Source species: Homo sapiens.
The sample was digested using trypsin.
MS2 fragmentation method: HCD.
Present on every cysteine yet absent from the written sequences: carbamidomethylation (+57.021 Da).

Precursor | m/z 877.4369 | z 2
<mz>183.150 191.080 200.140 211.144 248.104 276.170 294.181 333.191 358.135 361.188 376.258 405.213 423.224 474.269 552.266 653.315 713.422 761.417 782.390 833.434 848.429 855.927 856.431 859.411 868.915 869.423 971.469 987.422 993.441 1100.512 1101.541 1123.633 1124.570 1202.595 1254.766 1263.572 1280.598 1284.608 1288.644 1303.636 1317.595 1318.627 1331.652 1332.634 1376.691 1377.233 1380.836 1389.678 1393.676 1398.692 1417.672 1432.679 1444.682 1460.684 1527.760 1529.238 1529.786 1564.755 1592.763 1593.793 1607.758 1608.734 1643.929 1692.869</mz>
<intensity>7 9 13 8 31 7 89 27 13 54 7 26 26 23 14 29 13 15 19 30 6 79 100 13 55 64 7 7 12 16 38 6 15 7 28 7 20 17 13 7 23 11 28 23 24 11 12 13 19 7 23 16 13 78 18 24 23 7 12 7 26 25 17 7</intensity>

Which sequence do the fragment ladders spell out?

A neutral mass of 1752.859 Da follows from the precursor at m/z 877.4369 with charge 2+.

y fragments, read from the C-terminus, starting with one water and one proton (19.018):
y2 294.181: +275.163 = a mass that would fit F + K
y3 423.224: +129.043 = E
y4 552.266: +129.042 = E
y5 653.315: +101.049 = T
y(n) 993.441: +340.126 = residues left unassigned
y(n) 1280.598: +287.157 = a mass that would fit M + R
y(n) 1393.676: +113.078 = L/I
Mass difference, last y ion to MH+: 360.19 = residues left unassigned

b-ion ladder, read starting at the N-terminus, from a single proton (1.007):
b1 191.080: +190.073 = F with the terminal +43.01
b2 248.104: +57.024 = G
b3 361.188: +113.084 = L/I
b4 474.269: +113.081 = L/I
b6 761.417: +287.148 = a mass that would fit M + R
b(n) 1101.541: +340.124 = residues left unassigned
b(n) 1202.595: +101.054 = T
b(n) 1331.652: +129.057 = E
b(n) 1460.684: +129.032 = E
b(n) 1607.758: +147.074 = F
From the last b ion up to MH+ less water: 128.10 = K

What the steps support is (carb)-FGLL[287.148 Da][340.124 Da]TEEFK; they leave the rest open. L is written for L/I.

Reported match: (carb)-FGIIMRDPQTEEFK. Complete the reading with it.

287.148 Da is MR, whose residues add up to 287.142.
340.124 Da is DPQ, whose residues add up to 340.138.
The whole peptide comes to 1752.851 Da, against 1752.859 measured.

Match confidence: confident, 99%
Fragment matches:
191.080  b1
248.104  b2
276.170  y2-H2O
294.181  y2
333.191  a3
361.188  b3
405.213  y3-H2O
423.224  y3
474.269  b4
552.266  y4
653.315  y5
761.417  b6
782.390  y13^2
859.411  b7-NH3
868.915  precursor-NH3^2
869.423  precursor-NH3^2 isotope
993.441  y8
1101.541  b9
1202.595  b10
1263.572  y10-NH3
1280.598  y10
1331.652  b11
1393.676  y11
1460.684  b12
1607.758  b13